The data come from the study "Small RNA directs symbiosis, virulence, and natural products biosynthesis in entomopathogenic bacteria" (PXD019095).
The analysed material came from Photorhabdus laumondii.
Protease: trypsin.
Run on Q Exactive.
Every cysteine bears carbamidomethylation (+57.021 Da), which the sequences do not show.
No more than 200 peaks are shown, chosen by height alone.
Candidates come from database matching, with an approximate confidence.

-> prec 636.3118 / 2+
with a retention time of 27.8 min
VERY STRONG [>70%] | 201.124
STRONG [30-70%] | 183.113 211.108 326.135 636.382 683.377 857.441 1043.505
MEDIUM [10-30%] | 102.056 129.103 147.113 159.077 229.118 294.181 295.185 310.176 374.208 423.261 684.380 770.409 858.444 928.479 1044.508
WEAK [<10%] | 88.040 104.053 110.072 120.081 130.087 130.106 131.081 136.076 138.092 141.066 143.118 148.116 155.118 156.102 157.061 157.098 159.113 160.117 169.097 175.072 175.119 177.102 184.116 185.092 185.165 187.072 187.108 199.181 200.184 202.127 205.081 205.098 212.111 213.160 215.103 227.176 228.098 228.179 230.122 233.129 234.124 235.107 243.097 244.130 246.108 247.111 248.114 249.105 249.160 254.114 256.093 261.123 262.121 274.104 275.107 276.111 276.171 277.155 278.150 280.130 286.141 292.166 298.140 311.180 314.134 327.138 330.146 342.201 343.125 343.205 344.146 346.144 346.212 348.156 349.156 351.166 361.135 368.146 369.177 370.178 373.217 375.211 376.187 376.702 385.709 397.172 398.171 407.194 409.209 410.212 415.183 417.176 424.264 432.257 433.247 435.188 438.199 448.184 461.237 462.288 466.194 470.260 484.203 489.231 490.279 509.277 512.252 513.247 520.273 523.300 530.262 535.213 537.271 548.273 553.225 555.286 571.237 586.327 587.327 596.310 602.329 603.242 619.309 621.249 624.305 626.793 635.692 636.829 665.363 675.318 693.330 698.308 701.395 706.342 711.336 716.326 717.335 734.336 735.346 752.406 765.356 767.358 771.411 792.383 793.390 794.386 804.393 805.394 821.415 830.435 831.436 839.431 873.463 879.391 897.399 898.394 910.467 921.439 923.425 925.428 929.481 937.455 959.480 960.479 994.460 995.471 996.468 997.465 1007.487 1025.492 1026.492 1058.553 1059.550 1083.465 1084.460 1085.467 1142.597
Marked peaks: 88.040 imm. D, 102.056 a1, 129.103 y1-H2O, 130.087 y1-NH3, 130.106 y1-H2O M+1, 131.081 internal-AS-CO, 136.076 imm. Y, 141.066 internal-AS-H2O, 147.113 y1, 148.116 y1 M+1, 157.061 internal-SS-H2O, 157.098 internal-SP-CO, 159.077 internal-AS, 175.072 internal-SS, 185.092 internal-SP, 187.072 internal-DA, 187.108 internal-VD-CO, 201.124 a2, 202.127 a2 M+1, 211.108 b2-H2O, 212.111 b2-H2O M+1, 215.103 internal-VD, 228.098 internal-ASS-H2O, 229.118 b2, 230.122 b2 M+1, 233.129 internal-PY-CO, 246.108 internal-ASS, 249.160 internal-YL-CO, 256.093 internal-DAS-H2O, 261.123 internal-PY, 274.104 internal-DAS, 277.155 internal-YL, 286.141 internal-VDA, 292.166 y2-H2O, 310.176 y2, 311.180 y2 M+1, 326.135 b3-H2O, 327.138 b3-H2O M+1, 330.146 internal-SPY-H2O, 344.146 b3, 348.156 internal-SPY, 349.156 internal-SPY M+1, 361.135 internal-DASS, 374.208 internal-PYL, 375.211 internal-PYL M+1, 376.702 y6-H2O++, 385.709 y6++, 397.172 b4-H2O, 398.171 b4-H2O M+1, 415.183 b4, 423.261 y3, 424.264 y3 M+1, 435.188 internal-SSPY, 461.237 internal-SPYL, 484.203 b5-H2O, 513.247 y9-H2O++, 537.271 internal-PYLY, 571.237 b6-H2O, 586.327 y4, 587.327 y4 M+1, 683.377 y5, 684.380 y5 M+1, 752.406 y6-H2O, 770.409 y6, 771.411 y6 M+1, 839.431 y7-H2O, 857.441 y7, 858.444 y7 M+1, 910.467 y8-H2O, 928.479 y8, 929.481 y8 M+1, 1025.492 y9-H2O, 1026.492 y9-H2O M+1, 1043.505 y9, 1044.508 y9 M+1
Sequences that fit:
1. EVDASSPYLYK [0.99]
Modifications: none
Calculated monoisotopic mass: 1270.6081 Da
Precursor mass error: +0.7 ppm
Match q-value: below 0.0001
Measured neutral mass: 1270.609 Da